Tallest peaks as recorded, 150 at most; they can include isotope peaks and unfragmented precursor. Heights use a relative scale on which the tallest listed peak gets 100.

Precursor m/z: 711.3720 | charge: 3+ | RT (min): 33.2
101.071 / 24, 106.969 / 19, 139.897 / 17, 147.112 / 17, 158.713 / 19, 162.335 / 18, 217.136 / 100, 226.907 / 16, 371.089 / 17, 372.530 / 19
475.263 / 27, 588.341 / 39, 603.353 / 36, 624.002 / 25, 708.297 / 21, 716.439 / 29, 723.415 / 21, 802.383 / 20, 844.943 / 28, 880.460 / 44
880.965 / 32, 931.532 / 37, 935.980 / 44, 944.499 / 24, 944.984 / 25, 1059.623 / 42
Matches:
- MIQAEDSQGLTEILSNVRK, 0.90
Monoisotopic mass: 2131.0943 Da
Error: -0.1 ppm
Share of listed intensity explained: 55%
Backbone bonds with an ion: 7 of 18
Neutral mass: 2131.094 Da
Residues the ladder does not order: M1-I2, E5-L10, T11-I13, S15-R18
Peak annotations: imm Q = 101.07 | y1 = 147.11 | a2 = 217.14 | y5 = 603.35 | y6 = 716.44 | y15++ = 844.94 | y16++ = 880.46 | y16++ isotope = 880.97 | y17-NH3++ = 935.98 | y17++ = 944.50 | y9 = 1059.62

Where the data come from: The sample is from Eubacterium maltosivorans. The enzyme used for digestion was trypsin. Precursors were fragmented using HCD; instrument: Orbitrap Exploris 480.